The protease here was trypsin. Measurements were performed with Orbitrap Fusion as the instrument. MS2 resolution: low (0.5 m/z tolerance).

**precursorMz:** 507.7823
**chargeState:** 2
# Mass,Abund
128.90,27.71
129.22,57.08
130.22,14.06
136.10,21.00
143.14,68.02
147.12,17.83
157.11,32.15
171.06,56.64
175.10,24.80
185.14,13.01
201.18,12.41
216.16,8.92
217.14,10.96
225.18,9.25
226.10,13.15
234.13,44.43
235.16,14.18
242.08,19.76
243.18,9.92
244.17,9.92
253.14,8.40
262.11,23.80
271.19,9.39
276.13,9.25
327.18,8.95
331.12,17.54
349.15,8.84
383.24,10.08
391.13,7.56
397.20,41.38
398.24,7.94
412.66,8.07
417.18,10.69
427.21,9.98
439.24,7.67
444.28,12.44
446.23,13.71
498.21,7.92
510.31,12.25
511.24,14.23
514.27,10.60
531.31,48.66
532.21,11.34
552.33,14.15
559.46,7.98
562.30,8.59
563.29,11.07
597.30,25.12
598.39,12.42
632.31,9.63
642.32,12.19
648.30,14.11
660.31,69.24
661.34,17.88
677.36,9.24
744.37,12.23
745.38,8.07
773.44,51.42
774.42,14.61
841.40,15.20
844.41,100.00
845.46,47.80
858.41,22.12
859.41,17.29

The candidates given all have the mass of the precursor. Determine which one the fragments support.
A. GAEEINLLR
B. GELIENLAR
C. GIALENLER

C
Matches (b and y ions) = 2 for A, 1 for B and 10 for C.

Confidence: 0.99
Fragment assignments: y7 = 844.41, y5 = 660.31, a2 = 143.14, b2 = 171.06, y6 = 773.44, y4 = 531.31, y7 13C = 845.46, y1-H2O = 157.11, y1 = 175.10, b3 = 242.08, y5 13C = 661.34, y6 13C = 774.42, y5-H2O = 642.32, y4 13C = 532.21, y3 = 417.18, y4-NH3 = 514.27